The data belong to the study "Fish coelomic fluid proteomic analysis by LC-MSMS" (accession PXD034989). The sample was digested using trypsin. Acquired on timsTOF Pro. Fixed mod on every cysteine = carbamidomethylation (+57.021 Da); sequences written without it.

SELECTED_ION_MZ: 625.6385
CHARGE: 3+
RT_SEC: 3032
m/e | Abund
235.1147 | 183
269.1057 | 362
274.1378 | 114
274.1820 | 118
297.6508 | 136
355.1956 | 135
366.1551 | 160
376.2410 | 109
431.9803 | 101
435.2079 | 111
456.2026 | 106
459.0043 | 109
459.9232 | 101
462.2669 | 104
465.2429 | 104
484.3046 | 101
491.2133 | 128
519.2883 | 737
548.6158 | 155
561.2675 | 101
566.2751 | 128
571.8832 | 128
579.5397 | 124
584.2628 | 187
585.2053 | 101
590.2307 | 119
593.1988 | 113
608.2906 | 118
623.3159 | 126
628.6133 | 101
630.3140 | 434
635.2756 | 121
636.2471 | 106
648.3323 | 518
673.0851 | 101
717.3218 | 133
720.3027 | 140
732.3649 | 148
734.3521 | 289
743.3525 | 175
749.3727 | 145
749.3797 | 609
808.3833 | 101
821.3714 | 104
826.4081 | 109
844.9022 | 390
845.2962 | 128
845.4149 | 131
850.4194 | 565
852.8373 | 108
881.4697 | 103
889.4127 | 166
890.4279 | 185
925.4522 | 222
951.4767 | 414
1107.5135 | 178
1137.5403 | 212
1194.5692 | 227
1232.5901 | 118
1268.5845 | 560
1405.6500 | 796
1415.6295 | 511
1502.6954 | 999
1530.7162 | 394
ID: SVSVPHMWTTTEGTSVR (99%)
Chemical formula: C80H127N23O27S | Theoretical neutral mass: 1873.8992 Da | Bonds covered: 13 of 16 | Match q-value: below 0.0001 | Protein: Cholesteryl ester transfer protein (cetp, A0A6P6RDF8) | Protein positions: 342-358
Peak assignments: 1502.70 = y13; 1405.65 = y12; 519.29 = y5; 749.38 = y7; 850.42 = y8; 1268.58 = y11; 648.33 = y6; 630.31 = y6-H2O; 951.48 = y9; 844.90 = y15^2+; 269.11 = int HM; 1137.54 = y10; 743.35 = y13-NH3^2+; 366.16 = int PHM; 732.36 = y7-NH3; 355.20 = b4-H2O; 274.18 = y2; 274.14 = b3; 462.27 = y4